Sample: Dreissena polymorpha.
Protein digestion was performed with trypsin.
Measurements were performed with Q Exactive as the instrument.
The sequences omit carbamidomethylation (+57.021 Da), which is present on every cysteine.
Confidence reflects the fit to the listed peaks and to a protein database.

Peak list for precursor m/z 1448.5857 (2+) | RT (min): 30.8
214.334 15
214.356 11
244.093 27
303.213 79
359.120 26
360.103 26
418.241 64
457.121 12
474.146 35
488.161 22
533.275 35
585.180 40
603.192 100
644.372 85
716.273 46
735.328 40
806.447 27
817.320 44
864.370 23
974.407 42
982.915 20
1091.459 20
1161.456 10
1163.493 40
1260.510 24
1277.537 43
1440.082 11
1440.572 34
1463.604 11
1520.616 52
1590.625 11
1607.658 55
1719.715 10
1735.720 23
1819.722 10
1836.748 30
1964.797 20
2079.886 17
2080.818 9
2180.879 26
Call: [Acetyl]-SDDQDITDQTQSGGENGNQESDDDRK 99%
Monoisotopic mass: 2895.1511 Da; Error: +2.0 ppm; Backbone bonds with an ion: 18 of 25; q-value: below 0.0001; Protein match: RRM domain-containing protein (DPMN_181670, A0A9D4DFQ5); Taxon: Dreissena polymorpha; Neutral mass: 2895.157 Da; Order not fixed by the main ion series: S1-D3, G14-E15, G17-Q19, S21-D22, R25-K26
Interpreted peaks:
- 303.213: y2
- 418.241: y3
- 533.275: y4
- 735.328: y6
- 864.370: y7
- 1163.493: y10
- 1277.537: y11
- 1463.604: y13
- 1520.616: y14
- 1607.658: y15
- 1735.720: y16
- 1836.748: y17
- 1964.797: y18
- 982.915: y18^2
- 2180.879: y20
- 360.103: b3
- 488.161: b4
- 603.192: b5
- 716.273: b6
- 817.320: b7
- 1161.456: b10
- 974.407: y8-H2O
- 1260.510: y11-NH3
- 1590.625: y15-NH3
- 1819.722: y17-NH3
- 585.180: b5-H2O
- 1440.082: parent-NH3^2
- 244.093: internal-DQ
- 359.120: internal-DDQ
- 474.146: internal-DDQD
- 1440.572: parent-NH3^2 isotope